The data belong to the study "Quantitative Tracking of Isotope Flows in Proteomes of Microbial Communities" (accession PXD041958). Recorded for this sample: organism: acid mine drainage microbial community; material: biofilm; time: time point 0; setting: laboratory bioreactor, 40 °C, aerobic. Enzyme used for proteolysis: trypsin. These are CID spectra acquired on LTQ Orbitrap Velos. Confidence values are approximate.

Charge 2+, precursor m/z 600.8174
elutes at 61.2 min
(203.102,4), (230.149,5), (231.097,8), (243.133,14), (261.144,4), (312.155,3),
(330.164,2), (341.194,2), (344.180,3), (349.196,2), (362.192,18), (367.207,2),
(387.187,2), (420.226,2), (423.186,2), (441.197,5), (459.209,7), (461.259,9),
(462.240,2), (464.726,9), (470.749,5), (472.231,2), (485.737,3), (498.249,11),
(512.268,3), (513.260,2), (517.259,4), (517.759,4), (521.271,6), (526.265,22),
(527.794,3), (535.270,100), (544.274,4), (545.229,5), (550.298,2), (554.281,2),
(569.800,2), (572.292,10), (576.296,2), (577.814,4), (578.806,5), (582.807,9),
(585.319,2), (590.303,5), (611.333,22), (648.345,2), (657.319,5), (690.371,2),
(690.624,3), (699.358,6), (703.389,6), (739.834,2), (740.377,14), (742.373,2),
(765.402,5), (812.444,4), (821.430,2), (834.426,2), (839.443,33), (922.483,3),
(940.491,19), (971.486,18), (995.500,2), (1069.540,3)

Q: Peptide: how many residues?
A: Length: 10 residues.

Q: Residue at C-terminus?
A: Leucine or isoleucine, symbol L/I.

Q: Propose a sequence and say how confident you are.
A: TKHMIEVTEL
Estimated confidence: firm
Could also be: none

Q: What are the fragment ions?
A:
m/z 261.144: y2 +EL
m/z 362.192: y3 +T
m/z 461.259: y4 +V
m/z 590.303: y5 +E
m/z 703.389: y6 +I
m/z 834.426: y7 +M
m/z 971.486: y8 +H
m/z 550.298: y9²⁺ +K
m/z 230.149: b2 +TK
m/z 367.207: b3 +H
m/z 498.249: b4 +M
m/z 611.333: b5 +I
m/z 740.377: b6 +E
m/z 839.443: b7 +V
m/z 420.226: b7²⁺
m/z 940.491: b8 +T
m/z 470.749: b8²⁺
m/z 1069.540: b9 +E
m/z 535.270: b9²⁺
m/z 243.133: y2-H2O
m/z 344.180: y3-H2O
m/z 572.292: y5-H2O
m/z 349.196: b3-H2O
m/z 821.430: b7-H2O
m/z 922.483: b8-H2O
m/z 462.240: b8-NH3²⁺
m/z 526.265: b9-H2O²⁺
m/z 203.102: int. TE-CO
m/z 231.097: int. TE
m/z 312.155: int. EVT-H2O
m/z 330.164: int. EVT
m/z 459.209: int. EVTE

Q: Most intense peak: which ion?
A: The peak at m/z 535.270 is b9²⁺: the first 9 residues (TKHMIEVTE), charge 2+.

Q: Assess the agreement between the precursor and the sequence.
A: The error is -1.5 ppm, given a calculated m/z of 600.8183.